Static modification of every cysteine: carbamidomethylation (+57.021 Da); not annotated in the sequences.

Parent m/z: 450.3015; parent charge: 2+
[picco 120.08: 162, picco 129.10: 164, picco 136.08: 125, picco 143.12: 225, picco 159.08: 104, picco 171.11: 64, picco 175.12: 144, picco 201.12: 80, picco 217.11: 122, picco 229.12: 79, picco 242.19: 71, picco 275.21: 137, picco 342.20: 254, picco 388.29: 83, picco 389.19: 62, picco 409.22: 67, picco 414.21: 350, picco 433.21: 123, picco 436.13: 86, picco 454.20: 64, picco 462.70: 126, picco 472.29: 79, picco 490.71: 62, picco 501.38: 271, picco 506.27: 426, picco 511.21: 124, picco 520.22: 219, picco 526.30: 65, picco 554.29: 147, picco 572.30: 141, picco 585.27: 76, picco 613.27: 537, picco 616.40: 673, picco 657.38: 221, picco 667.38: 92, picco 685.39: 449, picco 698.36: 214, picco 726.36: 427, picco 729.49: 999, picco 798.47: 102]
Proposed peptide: GLLDLLKK (confident, 99%)
Theoretical neutral mass: 898.5852 Da
Mass error: +3.7 ppm
Share of listed intensity explained: 36%
Bond coverage: 5 of 7
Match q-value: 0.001
Observed mass: 898.588 Da
Stretches of unproven order: G1-L2
Fragment assignments: 129.10 (y1-18), 143.12 (a2), 171.11 (b2), 275.21 (y2), 342.20 (int(LLD)), 388.29 (y3), 501.38 (y4), 616.40 (y5), 729.49 (y6)

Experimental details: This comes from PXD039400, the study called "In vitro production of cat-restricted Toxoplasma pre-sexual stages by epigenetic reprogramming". Species listed for the study: Homo sapiens and Toxoplasma gondii RH. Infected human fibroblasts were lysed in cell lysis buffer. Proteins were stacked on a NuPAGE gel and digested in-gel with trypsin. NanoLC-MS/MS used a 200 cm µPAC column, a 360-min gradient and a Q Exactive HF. Recorded for this sample: strain: RH AP2XII-1 mAID / AP2XI-2 mAID; material: infected human foreskin fibroblast cells; genotype: AP2XII-1 and AP2XI-2 conditional double knockdown (auxin-inducible degron); treatment: indole-3-acetic acid (AP2 depletion); time: 48 h; medium: DMEM with 10% fetal bovine serum. Protein cleavage by trypsin. Instrument used: Q Exactive HF.